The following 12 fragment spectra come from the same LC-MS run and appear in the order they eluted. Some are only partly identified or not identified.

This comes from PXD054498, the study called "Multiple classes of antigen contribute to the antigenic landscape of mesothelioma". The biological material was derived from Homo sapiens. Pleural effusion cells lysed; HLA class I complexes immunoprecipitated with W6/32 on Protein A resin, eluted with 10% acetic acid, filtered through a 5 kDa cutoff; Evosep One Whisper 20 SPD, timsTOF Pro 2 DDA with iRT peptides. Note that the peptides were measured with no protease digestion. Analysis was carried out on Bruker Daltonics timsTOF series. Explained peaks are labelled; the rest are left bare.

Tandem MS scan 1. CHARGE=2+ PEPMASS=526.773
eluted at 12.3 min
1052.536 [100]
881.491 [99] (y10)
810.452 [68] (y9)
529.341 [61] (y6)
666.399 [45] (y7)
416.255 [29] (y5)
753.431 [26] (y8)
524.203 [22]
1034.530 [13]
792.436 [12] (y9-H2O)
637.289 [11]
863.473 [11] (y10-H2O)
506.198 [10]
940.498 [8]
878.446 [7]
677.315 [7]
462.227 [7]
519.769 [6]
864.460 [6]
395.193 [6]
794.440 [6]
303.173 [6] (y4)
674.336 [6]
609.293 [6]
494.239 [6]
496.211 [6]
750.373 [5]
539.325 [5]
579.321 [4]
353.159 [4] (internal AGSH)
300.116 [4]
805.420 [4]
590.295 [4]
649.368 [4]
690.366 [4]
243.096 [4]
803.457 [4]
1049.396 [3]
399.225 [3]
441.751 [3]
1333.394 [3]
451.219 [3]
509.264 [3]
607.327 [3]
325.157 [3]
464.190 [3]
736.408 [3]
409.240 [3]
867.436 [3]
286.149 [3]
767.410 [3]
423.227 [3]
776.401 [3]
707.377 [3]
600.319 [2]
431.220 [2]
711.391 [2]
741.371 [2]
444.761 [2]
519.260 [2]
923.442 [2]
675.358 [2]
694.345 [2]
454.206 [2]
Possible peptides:
- GGGAGSHLLAAAA: 99%
Mods: none; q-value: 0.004; Residues whose order the peaks leave open: none

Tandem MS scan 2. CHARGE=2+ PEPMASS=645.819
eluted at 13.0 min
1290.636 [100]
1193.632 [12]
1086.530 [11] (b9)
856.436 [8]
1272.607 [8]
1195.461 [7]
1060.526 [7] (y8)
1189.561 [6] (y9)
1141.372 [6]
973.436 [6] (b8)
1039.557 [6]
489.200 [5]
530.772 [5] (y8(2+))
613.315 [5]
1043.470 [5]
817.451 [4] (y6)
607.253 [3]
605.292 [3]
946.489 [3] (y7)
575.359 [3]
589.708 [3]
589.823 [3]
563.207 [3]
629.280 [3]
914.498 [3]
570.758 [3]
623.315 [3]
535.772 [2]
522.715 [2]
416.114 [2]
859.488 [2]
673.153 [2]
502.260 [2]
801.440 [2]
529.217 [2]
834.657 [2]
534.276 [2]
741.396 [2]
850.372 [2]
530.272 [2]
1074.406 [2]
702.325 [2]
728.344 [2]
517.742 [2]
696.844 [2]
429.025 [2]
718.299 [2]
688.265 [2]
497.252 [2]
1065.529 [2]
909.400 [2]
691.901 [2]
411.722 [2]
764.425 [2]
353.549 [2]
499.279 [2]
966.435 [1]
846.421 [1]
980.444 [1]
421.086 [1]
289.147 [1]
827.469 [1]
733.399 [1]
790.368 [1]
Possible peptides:
- TENENEKKIW: 90%
Mods: none; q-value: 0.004; Residues whose order the peaks leave open: N5-K8

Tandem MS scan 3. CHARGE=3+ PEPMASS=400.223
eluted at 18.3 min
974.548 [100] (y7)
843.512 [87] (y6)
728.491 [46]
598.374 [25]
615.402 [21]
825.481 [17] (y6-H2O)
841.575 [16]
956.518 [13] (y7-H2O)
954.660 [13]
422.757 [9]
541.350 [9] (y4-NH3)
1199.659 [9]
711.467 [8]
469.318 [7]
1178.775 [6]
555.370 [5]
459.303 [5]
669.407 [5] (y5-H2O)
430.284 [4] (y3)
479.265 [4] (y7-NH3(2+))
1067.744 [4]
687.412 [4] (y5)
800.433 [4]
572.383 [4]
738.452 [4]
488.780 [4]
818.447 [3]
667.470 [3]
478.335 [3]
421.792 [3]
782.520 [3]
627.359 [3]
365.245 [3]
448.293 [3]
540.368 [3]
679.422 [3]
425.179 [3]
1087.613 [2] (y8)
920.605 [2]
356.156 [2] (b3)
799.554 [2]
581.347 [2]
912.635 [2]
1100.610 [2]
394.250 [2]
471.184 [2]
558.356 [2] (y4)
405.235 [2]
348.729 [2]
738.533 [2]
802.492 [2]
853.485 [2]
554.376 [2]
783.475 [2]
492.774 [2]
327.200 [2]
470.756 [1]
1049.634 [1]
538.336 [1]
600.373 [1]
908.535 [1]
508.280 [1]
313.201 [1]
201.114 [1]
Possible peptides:
- (-17.03)-QLMREQRVR: 35%
- ITPSKSSPVPVS: 5%

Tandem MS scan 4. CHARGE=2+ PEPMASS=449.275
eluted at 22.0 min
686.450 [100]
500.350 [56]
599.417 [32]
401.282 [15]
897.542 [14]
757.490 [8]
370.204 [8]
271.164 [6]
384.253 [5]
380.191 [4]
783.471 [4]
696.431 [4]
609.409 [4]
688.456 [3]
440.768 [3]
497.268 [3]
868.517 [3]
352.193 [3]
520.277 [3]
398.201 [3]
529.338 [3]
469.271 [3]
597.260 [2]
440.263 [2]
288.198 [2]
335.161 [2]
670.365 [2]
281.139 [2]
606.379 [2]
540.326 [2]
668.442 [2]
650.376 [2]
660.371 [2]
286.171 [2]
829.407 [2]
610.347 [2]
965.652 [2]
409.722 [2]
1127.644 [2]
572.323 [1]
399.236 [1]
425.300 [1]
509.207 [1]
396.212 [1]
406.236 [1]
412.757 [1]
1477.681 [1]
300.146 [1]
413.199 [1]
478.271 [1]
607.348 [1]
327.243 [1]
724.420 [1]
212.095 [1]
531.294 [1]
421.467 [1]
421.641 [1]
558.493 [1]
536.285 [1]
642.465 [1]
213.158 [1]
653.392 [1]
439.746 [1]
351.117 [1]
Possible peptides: none found

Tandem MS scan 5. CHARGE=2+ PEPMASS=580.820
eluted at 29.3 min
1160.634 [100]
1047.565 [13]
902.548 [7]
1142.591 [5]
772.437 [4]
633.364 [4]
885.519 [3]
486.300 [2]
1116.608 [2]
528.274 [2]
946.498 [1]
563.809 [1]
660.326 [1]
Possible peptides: unknown

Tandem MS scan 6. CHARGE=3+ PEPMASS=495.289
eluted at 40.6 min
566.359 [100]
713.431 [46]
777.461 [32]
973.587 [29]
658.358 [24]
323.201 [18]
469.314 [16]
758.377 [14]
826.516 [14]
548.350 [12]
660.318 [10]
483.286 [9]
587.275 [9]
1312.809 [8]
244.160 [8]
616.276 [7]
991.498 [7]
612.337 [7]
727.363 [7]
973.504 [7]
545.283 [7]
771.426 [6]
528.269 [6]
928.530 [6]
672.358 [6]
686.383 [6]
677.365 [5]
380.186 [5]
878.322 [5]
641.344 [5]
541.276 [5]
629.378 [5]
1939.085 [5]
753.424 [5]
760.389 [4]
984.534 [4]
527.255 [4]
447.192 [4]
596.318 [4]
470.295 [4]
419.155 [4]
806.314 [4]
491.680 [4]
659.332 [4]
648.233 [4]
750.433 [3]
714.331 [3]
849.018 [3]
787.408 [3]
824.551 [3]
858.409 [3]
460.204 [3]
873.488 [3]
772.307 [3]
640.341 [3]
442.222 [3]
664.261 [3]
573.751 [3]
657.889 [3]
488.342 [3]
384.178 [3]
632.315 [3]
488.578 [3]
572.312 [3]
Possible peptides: unknown

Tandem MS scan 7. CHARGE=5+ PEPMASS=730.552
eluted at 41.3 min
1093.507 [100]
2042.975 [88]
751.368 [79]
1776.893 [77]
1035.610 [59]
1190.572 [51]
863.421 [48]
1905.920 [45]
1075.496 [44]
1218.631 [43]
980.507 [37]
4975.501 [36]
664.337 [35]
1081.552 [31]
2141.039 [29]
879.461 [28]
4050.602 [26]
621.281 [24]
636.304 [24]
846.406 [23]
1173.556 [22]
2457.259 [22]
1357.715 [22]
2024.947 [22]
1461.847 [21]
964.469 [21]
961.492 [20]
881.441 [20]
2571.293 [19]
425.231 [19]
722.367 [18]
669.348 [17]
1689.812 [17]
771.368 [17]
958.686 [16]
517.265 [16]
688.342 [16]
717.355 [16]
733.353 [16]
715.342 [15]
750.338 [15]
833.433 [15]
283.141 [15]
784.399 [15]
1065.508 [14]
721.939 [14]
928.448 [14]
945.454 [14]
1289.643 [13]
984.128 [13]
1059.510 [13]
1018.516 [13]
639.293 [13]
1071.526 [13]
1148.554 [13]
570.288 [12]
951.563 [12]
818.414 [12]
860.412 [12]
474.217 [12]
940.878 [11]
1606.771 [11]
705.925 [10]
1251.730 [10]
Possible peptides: no reliable match

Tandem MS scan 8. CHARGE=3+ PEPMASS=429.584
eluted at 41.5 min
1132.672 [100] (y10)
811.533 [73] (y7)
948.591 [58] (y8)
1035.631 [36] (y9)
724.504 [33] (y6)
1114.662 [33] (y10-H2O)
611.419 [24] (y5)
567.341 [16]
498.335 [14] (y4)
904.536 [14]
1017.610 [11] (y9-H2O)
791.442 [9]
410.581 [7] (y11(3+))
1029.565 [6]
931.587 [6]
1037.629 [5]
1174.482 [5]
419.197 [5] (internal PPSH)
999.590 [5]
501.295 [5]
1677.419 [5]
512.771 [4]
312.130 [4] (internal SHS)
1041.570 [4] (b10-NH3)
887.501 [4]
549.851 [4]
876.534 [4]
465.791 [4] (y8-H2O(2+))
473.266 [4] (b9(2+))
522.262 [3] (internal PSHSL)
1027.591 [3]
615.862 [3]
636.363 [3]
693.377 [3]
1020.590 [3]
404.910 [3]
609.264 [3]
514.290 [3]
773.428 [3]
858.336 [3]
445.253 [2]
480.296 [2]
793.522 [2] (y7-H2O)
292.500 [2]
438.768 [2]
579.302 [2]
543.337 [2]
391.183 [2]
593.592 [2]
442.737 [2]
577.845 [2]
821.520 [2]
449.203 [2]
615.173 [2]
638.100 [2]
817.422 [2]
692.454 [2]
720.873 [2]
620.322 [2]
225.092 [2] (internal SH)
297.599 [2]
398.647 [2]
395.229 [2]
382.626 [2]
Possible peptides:
- GPPSHSLLRLPL: 98%
Mods: none; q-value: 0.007; Residues whose order the peaks leave open: L10-L12

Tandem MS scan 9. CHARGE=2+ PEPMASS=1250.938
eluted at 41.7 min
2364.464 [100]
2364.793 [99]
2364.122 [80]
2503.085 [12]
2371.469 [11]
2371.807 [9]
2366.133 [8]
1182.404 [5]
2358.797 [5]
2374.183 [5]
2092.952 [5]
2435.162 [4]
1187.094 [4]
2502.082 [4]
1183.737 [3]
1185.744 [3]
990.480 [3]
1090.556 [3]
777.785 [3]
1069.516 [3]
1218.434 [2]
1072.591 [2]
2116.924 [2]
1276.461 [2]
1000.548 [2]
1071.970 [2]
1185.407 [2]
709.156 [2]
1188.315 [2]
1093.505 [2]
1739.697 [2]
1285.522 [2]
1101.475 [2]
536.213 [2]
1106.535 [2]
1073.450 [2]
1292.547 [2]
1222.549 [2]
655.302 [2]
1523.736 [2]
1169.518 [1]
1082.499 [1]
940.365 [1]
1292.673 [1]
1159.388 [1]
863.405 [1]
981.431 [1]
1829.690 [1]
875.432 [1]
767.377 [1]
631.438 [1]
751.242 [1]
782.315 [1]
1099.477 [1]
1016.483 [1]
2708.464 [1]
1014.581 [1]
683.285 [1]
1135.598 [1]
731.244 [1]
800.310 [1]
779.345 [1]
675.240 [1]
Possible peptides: unassigned

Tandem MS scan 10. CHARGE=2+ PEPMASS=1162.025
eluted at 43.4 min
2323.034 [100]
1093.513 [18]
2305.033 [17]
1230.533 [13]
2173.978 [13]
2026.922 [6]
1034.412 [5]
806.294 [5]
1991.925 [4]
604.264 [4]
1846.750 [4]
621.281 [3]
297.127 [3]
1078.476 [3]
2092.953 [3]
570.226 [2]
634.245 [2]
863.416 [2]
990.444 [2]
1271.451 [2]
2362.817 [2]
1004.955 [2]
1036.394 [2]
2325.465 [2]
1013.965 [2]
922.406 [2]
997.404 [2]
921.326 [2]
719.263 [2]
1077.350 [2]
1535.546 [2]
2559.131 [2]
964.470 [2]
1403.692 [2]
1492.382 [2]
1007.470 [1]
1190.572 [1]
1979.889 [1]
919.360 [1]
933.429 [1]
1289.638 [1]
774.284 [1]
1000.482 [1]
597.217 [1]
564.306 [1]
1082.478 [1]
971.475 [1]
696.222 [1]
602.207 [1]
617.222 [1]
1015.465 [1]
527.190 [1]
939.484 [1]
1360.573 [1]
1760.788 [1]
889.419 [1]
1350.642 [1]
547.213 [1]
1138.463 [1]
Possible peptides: unknown

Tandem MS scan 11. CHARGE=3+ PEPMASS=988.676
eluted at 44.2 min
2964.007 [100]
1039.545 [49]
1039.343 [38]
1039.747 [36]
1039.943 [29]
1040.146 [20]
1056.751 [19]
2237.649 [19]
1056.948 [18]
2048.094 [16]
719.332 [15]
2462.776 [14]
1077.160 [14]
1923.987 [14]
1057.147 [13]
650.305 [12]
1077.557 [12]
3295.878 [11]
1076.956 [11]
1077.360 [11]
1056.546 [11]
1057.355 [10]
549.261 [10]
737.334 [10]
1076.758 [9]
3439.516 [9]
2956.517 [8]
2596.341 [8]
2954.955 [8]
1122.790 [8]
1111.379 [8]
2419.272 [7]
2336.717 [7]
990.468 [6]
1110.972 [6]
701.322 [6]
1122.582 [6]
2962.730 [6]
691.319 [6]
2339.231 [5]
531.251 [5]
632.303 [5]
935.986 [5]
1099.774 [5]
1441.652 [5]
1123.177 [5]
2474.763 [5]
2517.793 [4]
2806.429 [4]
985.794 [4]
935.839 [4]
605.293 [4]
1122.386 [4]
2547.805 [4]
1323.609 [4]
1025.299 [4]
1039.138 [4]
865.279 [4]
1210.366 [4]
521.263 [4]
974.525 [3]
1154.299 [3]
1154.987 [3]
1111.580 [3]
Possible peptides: unidentified

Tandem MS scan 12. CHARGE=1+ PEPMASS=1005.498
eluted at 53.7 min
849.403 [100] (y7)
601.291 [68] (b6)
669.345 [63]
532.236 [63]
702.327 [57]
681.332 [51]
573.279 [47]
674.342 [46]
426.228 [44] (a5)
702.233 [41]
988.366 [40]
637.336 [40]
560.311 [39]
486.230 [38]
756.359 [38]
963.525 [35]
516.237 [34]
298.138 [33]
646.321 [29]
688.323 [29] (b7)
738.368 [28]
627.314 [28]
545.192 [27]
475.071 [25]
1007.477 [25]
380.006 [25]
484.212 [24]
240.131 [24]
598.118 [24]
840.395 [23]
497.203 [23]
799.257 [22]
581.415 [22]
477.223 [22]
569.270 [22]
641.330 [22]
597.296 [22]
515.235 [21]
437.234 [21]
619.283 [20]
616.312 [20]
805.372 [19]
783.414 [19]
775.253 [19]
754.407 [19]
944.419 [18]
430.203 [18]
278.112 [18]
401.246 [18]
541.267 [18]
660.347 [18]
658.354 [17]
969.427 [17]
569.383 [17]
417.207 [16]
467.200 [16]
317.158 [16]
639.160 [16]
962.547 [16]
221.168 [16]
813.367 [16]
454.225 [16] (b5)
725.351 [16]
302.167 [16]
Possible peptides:
- GVPAEFSIW: 90%
Mods: none; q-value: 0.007; Residues whose order the peaks leave open: G1-V2, P3-E5, I8-W9